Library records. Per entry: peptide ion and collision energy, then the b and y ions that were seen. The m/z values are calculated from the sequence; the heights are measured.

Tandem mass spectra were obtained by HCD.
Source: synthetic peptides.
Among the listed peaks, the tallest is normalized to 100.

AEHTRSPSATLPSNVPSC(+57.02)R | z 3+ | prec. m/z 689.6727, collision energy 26
1151.580, 34 <b11>
1130.562, 3 <y10>
1038.496, 13 <b10>
1029.515, 2 <y9>
937.449, 3 <b9>
933.966, 3 <y17²⁺>
916.431, 100 <y8>
865.436, 2 <y16²⁺>
819.378, 8 <y7>
774.892, 10 <b15²⁺>
732.346, 6 <y6>
725.358, 4 <b14²⁺>
668.336, 2 <b13²⁺>
618.303, 4 <y5>
595.295, 2 <b5>
576.294, 30 <b11²⁺>
519.752, 42 <b10²⁺>
519.234, 33 <y4>
515.261, 5 <y9²⁺>
469.228, 7 <b9²⁺>
458.719, 41 <y8²⁺>
260.121, 1 <y4²⁺>
175.119, 2 <y1>

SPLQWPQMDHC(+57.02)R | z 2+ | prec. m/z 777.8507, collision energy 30
1370.609, 6 <y10>
1257.525, 10 <y9>
1129.467, 37 <y8>
943.387, 100 <y7>
846.335, 2 <y6>
734.335, 1 <y11²⁺>
718.276, 3 <y5>
685.808, 2 <y10²⁺>
629.266, 2 <y9²⁺>
612.314, 14 <b5>
587.235, 2 <y4>
565.237, 5 <y8²⁺>
472.209, 21 <y3>
426.235, 26 <b4>
298.176, 11 <b3>
185.092, 9 <b2>
175.119, 2 <y1>

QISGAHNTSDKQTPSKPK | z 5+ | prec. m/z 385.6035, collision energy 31
785.452, 14 <y7>
657.393, 28 <y6>
561.620, 11 <y16³⁺>
558.306, 9 <y10²⁺>
556.345, 95 <y5>
532.609, 15 <y15³⁺>
513.602, 11 <y14³⁺>
489.923, 10 <y13³⁺>
459.293, 30 <y4>
457.277, 8 <y8²⁺>
372.261, 11 <y3>
278.676, 36 <y5²⁺>
244.166, 100 <y2>
147.113, 19 <y1>

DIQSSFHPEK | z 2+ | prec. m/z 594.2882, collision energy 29
1041.464, 1 <b9>
959.458, 58 <y8>
831.400, 100 <y7>
815.368, 14 <b7>
744.367, 25 <y6>
657.336, 10 <y5>
536.775, 6 <y9²⁺>
510.267, 15 <y4>
480.233, 22 <y8²⁺>
444.209, 5 <b4>
416.203, 1 <y7²⁺>
373.208, 66 <y3>
357.177, 19 <b3>
276.155, 4 <y2>
229.118, 34 <b2>
147.113, 14 <y1>

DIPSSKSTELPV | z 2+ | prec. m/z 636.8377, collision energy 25
1058.536, 20 <b10>
1044.557, 17 <y10>
947.504, 3 <y9>
945.452, 5 <b9>
860.472, 2 <y8>
816.410, 1 <b8>
579.324, 1 <y11²⁺>
529.772, 1 <b10²⁺>
522.782, 100 <y10²⁺>
328.223, 6 <y3>
326.171, 1 <b3>
229.118, 8 <b2>
215.139, 96 <y2>
118.086, 2 <y1>

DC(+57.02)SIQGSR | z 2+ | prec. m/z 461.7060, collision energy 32
647.347, 100 <y6>
560.315, 24 <y5>
447.231, 35 <y4>
319.172, 30 <y3>
276.065, 13 <b2>
175.119, 28 <y1>